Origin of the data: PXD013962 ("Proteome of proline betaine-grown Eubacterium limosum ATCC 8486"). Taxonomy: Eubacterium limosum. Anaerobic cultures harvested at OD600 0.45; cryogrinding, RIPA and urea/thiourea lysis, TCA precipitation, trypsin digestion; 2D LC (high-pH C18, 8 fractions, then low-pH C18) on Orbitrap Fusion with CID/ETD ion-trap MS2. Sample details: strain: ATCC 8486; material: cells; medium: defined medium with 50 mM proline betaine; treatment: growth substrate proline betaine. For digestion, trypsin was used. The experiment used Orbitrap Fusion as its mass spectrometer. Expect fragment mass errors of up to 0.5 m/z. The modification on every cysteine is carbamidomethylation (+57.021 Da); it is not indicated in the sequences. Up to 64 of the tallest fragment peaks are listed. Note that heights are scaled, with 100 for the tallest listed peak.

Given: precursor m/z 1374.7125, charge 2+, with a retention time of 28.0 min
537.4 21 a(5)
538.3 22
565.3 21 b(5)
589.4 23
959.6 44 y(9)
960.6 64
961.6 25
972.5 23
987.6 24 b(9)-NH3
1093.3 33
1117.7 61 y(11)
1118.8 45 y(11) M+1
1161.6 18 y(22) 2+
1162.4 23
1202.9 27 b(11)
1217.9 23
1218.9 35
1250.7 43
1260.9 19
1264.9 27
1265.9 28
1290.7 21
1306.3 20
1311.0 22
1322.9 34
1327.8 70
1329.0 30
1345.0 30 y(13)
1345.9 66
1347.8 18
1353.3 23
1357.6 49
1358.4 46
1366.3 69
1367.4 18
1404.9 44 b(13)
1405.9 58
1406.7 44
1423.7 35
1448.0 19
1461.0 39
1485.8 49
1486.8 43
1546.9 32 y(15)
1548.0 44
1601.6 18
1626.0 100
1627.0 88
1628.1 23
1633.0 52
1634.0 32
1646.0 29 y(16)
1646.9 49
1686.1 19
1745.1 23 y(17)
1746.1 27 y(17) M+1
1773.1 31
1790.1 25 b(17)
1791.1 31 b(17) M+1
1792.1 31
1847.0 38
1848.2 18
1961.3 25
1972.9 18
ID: LAENHPQLTVVSDQVGTPTSTVDLAR
Match confidence: high
PTMs: none
Precursor error: +0.5 ppm
Intensity explained: 22%
Cleavages seen: 8 of 25
Observed mass: 2747.410 Da
Residues the ladder does not order: L1-N4, P6-T9, S12-D13, Q14-V15, G16-T17, P18-R26